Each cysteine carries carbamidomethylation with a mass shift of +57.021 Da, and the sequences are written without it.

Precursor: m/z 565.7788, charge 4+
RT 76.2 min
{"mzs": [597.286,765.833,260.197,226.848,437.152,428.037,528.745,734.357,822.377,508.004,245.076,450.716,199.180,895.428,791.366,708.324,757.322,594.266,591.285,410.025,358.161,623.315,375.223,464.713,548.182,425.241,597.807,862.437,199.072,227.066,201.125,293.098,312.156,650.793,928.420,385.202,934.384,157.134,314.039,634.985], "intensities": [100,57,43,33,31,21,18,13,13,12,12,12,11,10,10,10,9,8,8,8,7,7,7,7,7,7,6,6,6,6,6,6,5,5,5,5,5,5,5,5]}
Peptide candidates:
1. EDLIPMRPDHGHQMLDDLK (fairly high)
Modified residues: none
Molecular formula: C96H154N28O31S2
Precursor error: +3.7 ppm
Matched intensity: 36%
Cleavages seen: 7 of 18
Source protein: Mannonate dehydratase (uxuA, Q8XEG9)
Location: 343-361
Neutral mass: 2259.086 Da
Stretches of unproven order: E1-D2, P5-D9, H10-H12, Q13-D16, L18-K19
Fragment ions:
227.066 → b2-H2O
245.076 → b2
260.197 → y2
358.161 → b3
375.223 → y3
385.202 → int PMR
597.286 → y10++
634.985 → y16+++
862.437 → y7
895.428 → y15++

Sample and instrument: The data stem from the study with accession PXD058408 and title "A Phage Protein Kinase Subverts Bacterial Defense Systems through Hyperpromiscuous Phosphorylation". The sample originates from Escherichia coli. Sample conditions: material: cells. Protease used: trypsin. MS/MS fragmentation: HCD.